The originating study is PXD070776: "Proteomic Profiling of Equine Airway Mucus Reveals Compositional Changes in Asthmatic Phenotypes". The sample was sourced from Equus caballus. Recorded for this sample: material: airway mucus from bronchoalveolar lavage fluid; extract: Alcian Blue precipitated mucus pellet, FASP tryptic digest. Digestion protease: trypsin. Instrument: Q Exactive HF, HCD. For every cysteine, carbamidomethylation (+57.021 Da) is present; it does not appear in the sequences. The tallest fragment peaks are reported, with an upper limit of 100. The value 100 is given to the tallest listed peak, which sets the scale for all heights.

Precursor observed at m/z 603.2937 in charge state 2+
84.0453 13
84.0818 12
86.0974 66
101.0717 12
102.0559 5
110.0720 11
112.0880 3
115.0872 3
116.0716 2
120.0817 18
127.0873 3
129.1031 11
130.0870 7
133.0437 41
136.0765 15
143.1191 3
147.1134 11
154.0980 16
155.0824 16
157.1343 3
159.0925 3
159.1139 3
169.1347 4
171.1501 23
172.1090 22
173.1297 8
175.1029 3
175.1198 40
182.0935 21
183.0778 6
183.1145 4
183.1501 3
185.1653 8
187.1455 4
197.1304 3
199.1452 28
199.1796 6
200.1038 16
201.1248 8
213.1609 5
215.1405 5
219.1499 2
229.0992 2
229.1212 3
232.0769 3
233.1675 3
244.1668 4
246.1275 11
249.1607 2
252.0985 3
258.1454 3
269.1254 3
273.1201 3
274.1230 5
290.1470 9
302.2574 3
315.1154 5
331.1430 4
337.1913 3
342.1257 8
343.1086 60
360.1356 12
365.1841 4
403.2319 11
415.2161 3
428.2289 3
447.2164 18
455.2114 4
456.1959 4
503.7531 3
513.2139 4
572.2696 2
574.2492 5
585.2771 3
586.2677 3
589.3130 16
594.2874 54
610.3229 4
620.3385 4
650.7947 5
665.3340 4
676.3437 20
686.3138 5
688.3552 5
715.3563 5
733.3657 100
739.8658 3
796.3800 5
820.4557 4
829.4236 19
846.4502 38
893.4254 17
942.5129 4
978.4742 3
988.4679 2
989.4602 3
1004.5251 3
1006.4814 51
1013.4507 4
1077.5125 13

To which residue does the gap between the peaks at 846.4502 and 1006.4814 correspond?
The distance between the peaks is 160.0312, which fits the residue mass of cysteine (C) with carbamidomethylation, 160.0306.

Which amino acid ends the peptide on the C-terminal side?
R, that is, arginine.

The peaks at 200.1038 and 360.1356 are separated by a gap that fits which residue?
Gap 160.0318: cysteine (C) with carbamidomethylation, residue mass 160.0306.

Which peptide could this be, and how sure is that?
{"QACLGSWLDR": "confident"}

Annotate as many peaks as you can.
175.1198 (y1) | 290.1470 (y2) | 403.2319 (y3) | 589.3130 (y4) | 676.3437 (y5) | 733.3657 (y6) | 846.4502 (y7) | 1006.4814 (y8) | 1077.5125 (y9) | 200.1038 (b2) | 360.1356 (b3) | 273.1201 (y2-NH3) | 715.3563 (y6-H2O) | 829.4236 (y7-NH3) | 415.2161 (y7-NH3^2) | 988.4679 (y8-H2O) | 989.4602 (y8-NH3) | 182.0935 (b2-H2O) | 183.0778 (b2-NH3) | 342.1257 (b3-H2O) | 343.1086 (b3-NH3) | 455.2114 (b4-H2O) | 456.1959 (b4-NH3) | 513.2139 (b5-NH3) | 1013.4507 (b9-H2O) | 101.0717 (a1) | 172.1090 (a2) | 594.2874 (precursor-H2O^2) | 201.1248 (int(LD-CO)) | 229.1212 (int(LD)) | 232.0769 (int(AC)) | 246.1275 (int(CL-CO)) | 258.1454 (int(LGS)) | 274.1230 (int(CL)) | 331.1430 (int(CLG)) | 84.0453 (Imm-Q-NH3) | 86.0974 (Imm-L/I) | 112.0880 (Imm-R-NH3) | 133.0437 (Imm-C(cam)) | 159.0925 (Imm-W)